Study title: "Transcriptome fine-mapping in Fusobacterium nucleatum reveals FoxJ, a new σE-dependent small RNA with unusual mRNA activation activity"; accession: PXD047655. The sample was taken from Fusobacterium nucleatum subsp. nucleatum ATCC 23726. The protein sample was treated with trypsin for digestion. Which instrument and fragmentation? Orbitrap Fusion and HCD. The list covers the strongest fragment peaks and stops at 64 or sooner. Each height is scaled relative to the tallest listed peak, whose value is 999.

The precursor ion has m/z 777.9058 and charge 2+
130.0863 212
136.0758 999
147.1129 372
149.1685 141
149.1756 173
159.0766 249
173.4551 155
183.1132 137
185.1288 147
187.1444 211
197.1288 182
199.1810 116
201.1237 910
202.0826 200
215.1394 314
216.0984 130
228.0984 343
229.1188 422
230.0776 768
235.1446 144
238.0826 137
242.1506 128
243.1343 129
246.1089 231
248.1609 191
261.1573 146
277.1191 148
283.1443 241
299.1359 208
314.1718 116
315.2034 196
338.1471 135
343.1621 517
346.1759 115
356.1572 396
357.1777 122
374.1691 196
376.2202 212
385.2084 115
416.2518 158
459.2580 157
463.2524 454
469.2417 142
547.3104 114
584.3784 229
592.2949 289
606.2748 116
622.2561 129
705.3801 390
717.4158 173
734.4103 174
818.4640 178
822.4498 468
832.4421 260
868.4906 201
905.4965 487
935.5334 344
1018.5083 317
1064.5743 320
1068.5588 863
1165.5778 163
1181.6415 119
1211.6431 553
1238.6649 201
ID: TGSAGIYSIIESGATK [confident, 99%]
Modified residues: none
Calculated monoisotopic mass: 1553.7937 Da
Precursor mass error: +2.1 ppm
Intensity explained: 41%
Backbone bonds with an ion: 13 of 15
Species: Fusobacterium nucleatum
Measured neutral mass: 1553.797 Da
Order taken from the database: T1-G2, G13-A14
Explained peaks: y1 = 147.11; y2 = 248.16; y4 = 376.22; y5 = 463.25; y6 = 592.29; y7 = 705.38; y8 = 818.46; y9 = 905.50; y10 = 1068.56; y11 = 1181.64; y12 = 1238.66; b2 = 159.08; b3 = 246.11; b5 = 374.17; y1-17 = 130.09; b3-18 = 228.10; b4-18 = 299.14; b5-18 = 356.16; b6-18 = 469.24; internal-GSA = 216.10; internal-AGI = 242.15; imm(Y) = 136.08